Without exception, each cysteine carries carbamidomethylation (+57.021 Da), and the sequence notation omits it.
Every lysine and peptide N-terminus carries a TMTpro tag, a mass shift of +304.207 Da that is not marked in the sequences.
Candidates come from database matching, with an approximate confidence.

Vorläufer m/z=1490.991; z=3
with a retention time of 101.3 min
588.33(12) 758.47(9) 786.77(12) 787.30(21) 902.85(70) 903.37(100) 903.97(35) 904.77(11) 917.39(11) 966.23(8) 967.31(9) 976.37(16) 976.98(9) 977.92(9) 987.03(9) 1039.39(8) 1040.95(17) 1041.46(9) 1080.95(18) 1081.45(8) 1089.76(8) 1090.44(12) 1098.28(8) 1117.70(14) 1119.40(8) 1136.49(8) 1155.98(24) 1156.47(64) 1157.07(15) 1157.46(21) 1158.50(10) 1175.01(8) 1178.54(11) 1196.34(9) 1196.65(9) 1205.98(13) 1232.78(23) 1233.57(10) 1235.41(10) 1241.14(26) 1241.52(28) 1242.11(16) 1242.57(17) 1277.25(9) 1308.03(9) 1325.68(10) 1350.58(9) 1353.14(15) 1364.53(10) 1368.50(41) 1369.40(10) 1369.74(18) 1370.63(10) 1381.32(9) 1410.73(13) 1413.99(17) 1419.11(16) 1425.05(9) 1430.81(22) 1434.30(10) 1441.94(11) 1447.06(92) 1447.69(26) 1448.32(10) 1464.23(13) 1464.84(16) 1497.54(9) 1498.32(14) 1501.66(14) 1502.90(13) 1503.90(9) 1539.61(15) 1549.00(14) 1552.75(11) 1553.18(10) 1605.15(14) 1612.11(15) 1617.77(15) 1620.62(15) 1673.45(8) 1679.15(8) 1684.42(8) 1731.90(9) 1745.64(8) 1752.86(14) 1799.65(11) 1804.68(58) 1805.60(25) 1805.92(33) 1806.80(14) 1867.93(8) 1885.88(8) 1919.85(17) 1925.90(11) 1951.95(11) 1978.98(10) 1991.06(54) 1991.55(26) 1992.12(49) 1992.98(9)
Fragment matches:
y8 966.23
y9 +D 1081.45
y12 +GDD 1368.50
y13 +E 1497.54
y16 +PPL 1804.68
y16++ 903.37
y17 +M[Oxidation] 1951.95
y20++ +TEE 1155.98
y22++ +AV 1241.14
y33++ 1799.65
b3 +LGL 588.33
b5 +GI 758.47
b8 +DED 1117.70
b11 +DPT 1430.81
b12 +A 1501.66
b14 +DD 1731.90
b16 +TS 1919.85
b19++ +AAV 1080.95
y10 or b21++ 1196.34
b35++ or b17 1991.06
y12 isotope 1369.40
y16 isotope 1805.60
Potential peptides:
1. LGLGIDEDDPTADDTSAAVTEEM[Oxidation]PPLEGDDDTSRMEEVD [0.99]
PTMs: oxidation on M23; Monoisotopic mass: 4469.9546 Da; Matched intensity: 29%; Bond coverage: 16 of 38; Precursor neutral mass: 4469.951 Da; Residues whose order the peaks leave open: L1-L3, G4-I5, E7-D8, D9-T11, T15-S16, A18-V19, T20-E22, P24-L26, G28-D30, T32-D39

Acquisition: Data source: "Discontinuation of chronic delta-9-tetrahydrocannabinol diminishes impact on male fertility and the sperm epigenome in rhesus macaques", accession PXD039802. Biological source: Macaca mulatta. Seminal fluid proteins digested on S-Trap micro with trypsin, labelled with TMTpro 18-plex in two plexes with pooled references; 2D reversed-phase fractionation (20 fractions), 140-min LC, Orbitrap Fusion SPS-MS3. Experimental condition: run type: fraction series; material: seminal fluid; mixed conditions: pre-THC, moderate THC, heavy THC and post-discontinuation samples plus pooled reference. Enzyme: trypsin. The measurements were made on Orbitrap Fusion. Fragment masses are of low resolution, good to about 0.5 m/z.